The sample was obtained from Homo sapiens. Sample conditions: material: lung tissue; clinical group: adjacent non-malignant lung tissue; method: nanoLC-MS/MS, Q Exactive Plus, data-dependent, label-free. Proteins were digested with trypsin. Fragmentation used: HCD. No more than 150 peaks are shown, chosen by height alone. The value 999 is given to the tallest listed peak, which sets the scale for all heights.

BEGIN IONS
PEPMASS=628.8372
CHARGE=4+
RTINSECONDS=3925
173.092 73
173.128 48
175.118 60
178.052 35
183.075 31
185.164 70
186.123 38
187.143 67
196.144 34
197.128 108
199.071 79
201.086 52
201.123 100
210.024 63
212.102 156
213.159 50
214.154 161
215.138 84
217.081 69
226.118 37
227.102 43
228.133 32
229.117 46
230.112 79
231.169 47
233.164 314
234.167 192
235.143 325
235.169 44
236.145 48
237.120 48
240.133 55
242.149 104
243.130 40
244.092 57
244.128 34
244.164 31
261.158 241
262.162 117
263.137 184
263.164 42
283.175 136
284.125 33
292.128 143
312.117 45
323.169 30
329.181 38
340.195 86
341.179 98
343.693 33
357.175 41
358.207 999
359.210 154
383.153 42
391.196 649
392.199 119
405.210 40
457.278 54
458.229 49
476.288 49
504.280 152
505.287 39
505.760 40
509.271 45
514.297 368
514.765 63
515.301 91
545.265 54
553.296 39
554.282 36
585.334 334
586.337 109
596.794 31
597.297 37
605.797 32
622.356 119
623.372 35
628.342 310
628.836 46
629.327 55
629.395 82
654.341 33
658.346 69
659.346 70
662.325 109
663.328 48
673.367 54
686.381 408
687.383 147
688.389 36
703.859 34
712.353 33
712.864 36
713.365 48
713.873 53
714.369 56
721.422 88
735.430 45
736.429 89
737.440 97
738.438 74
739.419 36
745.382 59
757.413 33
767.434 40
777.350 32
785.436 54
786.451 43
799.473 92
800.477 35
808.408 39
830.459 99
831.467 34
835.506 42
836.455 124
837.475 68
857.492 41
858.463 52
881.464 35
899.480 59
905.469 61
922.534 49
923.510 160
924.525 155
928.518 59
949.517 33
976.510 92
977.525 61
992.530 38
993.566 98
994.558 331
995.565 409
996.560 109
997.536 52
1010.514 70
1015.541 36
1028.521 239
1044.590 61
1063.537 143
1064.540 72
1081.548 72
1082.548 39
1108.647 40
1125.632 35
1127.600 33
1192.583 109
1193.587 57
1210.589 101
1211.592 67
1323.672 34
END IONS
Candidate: VYQIPGKPEIVDSASELTAGVPNK (very high)
Elemental formula: C112H182N28O37 | Matched intensity: 53% | Organism: Homo sapiens | Precursor neutral mass: 2511.320 Da | Order not shown by the fragments: V1-Y2, P5-G6, P8-I10, V11-S13, N23-K24
Fragment matches:
261.158 → y2
358.207 → y3
457.278 → y4
514.297 → y5
585.334 → y6
686.381 → y7
343.693 → y7++
799.473 → y8
928.518 → y9
1015.541 → y10
263.137 → b2
391.196 → b3
504.280 → b4
658.346 → b6
786.451 → b7
1125.632 → b10
713.873 → b13++
1028.521 → b20++
244.128 → y2-NH3
340.195 → y3-H2O
341.179 → y3-NH3
997.536 → y10-H2O
905.469 → b17-NH3++
235.143 → a2
476.288 → a4
628.836 → parent++++
173.092 → internal TA
185.164 → internal IV-CO
186.123 → internal GK
187.143 → internal LT-CO
197.128 → internal VP
199.071 → internal SE-H2O
212.102 → internal PN
213.159 → internal IV
214.154 → internal QI-CO
215.138 → internal LT
217.081 → internal SE
227.102 → internal PE
228.133 → internal AGV
230.112 → internal TAG
242.149 → internal QI
283.175 → internal PGK
292.128 → internal YQ
329.181 → internal TAGV
405.210 → internal YQI
509.271 → internal PGKPE
554.282 → internal PEIVD
622.356 → internal PGKPEI
236.145 → a2 iso1
359.210 → y3 iso1
392.199 → b3 iso1
505.287 → b4 iso1
515.301 → y5 iso1
586.337 → y6 iso1
687.383 → y7 iso1
688.389 → y7 iso2
714.369 → b13++ iso1
800.477 → y8 iso1